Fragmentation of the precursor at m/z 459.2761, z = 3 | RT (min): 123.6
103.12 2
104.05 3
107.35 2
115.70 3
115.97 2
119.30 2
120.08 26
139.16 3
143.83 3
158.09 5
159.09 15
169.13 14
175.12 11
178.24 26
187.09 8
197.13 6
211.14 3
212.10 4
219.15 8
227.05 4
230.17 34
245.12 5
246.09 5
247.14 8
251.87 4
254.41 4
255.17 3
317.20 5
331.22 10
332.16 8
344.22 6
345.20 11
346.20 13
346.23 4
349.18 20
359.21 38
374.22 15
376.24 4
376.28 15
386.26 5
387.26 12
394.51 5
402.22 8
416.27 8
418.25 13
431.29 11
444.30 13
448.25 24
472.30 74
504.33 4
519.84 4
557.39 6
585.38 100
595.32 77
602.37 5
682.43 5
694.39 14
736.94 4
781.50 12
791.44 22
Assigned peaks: 175.12 -> y1 | 349.18 -> y3 | 448.25 -> y4 | 595.32 -> y5 | 694.39 -> y6 | 791.44 -> y7 | 359.21 -> b1 | 472.30 -> b2 | 585.38 -> b3 | 682.43 -> b4 | 781.50 -> b5 | 158.09 -> y1-NH3 | 245.12 -> y2-NH3 | 332.16 -> y3-NH3 | 331.22 -> a1 | 444.30 -> a2 | 557.39 -> a3 | 169.13 -> PV-CO internal | 197.13 -> PV internal | 211.14 -> IP internal | 219.15 -> VF-CO internal | 247.14 -> VF internal | 120.08 -> Imm-F | 230.17 -> intact tag
Proposed sequence: (tmt)-EIIPVFVSSR
Assignment confidence: 0.99
Mods: a TMT 6/10/11-plex tag on the N-terminus
Elemental formula: C61[13C]4H107N14[15N]O17
Calculated monoisotopic mass: 1374.8074 Da
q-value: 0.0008
Source protein: Acetyl-CoA acetyltransferase 2 (HMGCLL1, A0ABI7Z4M2)
Location: 320-329
Measured neutral mass: 1374.806 Da
Residues the ladder does not order: none

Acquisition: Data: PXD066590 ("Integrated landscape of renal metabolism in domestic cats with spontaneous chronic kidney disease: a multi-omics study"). The sample was prepared from Felis catus. The sample: material: kidney medulla. The digestion used trypsin. Data acquired on Orbitrap Fusion Lumos.